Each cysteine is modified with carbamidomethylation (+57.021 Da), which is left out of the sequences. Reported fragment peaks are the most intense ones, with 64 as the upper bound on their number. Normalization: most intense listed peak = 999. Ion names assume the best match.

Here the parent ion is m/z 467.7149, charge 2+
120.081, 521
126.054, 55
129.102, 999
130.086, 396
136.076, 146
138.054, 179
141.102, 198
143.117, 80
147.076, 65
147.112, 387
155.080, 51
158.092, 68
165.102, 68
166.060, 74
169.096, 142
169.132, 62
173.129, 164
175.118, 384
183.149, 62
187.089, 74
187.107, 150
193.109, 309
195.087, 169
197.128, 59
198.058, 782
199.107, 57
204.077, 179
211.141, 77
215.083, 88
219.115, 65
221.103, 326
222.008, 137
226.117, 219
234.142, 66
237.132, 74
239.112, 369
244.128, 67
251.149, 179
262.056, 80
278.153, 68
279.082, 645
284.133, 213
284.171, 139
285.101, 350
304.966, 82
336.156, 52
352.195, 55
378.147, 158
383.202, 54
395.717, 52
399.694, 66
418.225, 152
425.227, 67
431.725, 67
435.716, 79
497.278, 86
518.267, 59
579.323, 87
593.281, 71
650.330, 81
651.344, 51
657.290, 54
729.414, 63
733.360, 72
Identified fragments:
147.112	y(1) +K
278.153	y(2) +M
425.227	y(3) +F
650.330	y(5) +PQ
285.101	b(2) +HM(ox)
129.102	y(1)-H2O
130.086	y(1)-NH3
221.103	b(2)-CH4SO
593.281	b(5)-CH4SO
435.716	p-CH4SO 2+
120.081	immonium F
Rank 1: HM(ox)PQFMK (98%)
Chemical formula: C41H63N11O10S2
Calculated mass: 933.4201 Da
Share of listed intensity explained: 32%
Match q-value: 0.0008
Protein match: Oligoribonuclease, mitochondrial (Rexo2, Q9D8S4)
Precursor neutral mass: 933.415 Da
Residues the ladder does not order: H1-M2, P3-Q4

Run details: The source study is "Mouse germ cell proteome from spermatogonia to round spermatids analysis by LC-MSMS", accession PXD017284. Species of origin: Mus musculus. Experimental condition: material: male germ cells; fraction: fraction 5. The proteins underwent trypsin digestion. The mass spectrometer used was Q Exactive HF, with HCD as the fragmentation method.